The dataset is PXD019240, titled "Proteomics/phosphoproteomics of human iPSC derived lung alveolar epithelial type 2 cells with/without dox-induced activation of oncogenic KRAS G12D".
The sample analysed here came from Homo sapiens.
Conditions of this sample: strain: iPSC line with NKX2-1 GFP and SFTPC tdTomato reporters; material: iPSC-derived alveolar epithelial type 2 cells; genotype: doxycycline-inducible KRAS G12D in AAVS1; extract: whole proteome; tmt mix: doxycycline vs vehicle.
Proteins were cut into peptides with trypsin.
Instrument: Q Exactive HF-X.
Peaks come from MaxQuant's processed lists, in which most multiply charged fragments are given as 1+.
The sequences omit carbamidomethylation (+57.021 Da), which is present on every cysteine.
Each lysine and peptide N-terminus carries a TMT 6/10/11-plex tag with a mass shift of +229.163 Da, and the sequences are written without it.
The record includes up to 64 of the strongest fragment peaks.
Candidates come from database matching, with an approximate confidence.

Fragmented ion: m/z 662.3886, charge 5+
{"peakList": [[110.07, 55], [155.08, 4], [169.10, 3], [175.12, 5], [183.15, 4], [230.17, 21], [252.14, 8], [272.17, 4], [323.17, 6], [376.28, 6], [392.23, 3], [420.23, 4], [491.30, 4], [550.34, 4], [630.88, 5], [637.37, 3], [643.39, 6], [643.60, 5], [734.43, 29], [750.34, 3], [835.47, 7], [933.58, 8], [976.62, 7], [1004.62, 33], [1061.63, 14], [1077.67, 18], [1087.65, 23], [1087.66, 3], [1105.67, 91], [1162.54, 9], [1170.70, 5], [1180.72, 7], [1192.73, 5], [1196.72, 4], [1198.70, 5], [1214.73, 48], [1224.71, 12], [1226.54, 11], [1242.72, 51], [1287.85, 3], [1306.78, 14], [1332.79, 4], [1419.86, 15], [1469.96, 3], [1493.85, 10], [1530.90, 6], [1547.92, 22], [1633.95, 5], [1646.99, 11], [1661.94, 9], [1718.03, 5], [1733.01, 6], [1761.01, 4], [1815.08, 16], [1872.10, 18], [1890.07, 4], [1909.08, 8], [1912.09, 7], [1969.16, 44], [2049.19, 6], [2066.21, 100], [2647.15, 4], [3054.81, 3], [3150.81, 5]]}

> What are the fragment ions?
376.28: y1 +K, 550.34: y3 +SS, 637.37: y4 +S, 734.43: y5 +P, 835.47: y6 +T, 1192.73: y7 +K, 1306.78: y8 +N, 1419.86: y9 +L, 1547.92: y10 +Q, 1646.99: y11 +V, 1718.03: y12 +A, 1815.08: y13 +P, 1872.10: y14 +G, 1969.16: y15 +P, 2066.21: y16 +P, 933.58: b5, 1004.62: b6 +A, 1105.67: b7 +T, 1242.72: b8 +H, 1493.85: b11 +PPG, 1661.94: b13 +PA, 1761.01: b14 +V, 1530.90: y10-NH3, 2049.19: y16-NH3, 1087.65: b7-H2O, 1224.71: b8-H2O, 976.62: a6, 1077.67: a7, 1214.73: a8, 1633.95: a13, 1733.01: a14, 155.08: int. PG, 169.10: int. PA, 252.14: int. PPG, 323.17: int. PGPA, 420.23: int. PPGPA, 110.07: imm H, 230.17: cleaved tag

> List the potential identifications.
AKSSTATHPPGPAVQLNKTPSSSK
Estimated probability: 98%
Competing matches: n/a

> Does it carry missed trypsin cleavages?
2: after K2 and K18.

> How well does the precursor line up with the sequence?
Using the theoretical m/z of 662.3887, one obtains an error of -0.1 ppm.